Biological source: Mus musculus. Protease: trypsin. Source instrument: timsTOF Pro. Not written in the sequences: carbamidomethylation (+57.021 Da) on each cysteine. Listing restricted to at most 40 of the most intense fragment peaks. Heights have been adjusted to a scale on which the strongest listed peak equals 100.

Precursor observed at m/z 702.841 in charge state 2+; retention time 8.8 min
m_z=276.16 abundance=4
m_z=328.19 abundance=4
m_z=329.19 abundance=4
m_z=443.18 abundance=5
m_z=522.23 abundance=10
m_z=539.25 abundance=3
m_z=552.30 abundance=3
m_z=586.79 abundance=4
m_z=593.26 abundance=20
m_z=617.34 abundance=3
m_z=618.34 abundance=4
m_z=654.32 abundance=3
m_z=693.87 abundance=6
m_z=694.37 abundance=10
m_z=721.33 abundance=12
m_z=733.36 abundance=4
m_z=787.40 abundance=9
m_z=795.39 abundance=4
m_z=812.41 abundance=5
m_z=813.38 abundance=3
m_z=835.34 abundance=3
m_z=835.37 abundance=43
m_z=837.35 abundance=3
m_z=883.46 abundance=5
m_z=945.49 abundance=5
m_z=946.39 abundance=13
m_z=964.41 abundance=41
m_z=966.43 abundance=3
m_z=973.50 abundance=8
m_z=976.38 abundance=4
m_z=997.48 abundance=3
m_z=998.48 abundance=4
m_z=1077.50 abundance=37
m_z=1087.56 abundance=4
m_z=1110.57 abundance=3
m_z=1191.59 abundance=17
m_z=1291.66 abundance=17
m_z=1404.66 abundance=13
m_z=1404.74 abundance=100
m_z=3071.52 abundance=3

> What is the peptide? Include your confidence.
VDILENQAMDTR
Match probability: 0.99
Lower-ranked matches: none close

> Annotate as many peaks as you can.
y2 at 276.16; b3 at 328.19; internal ENQA at 443.18; y4 at 522.23; y9 2+ at 539.25; b5-H2O at 552.30; y10-H2O 2+ at 586.79; y5 at 593.26; y6 at 721.33; b7-NH3 at 795.39; b7 at 812.41; y7 at 835.37; b8 at 883.46; y8-H2O at 946.39; y8 at 964.41; y9 at 1077.50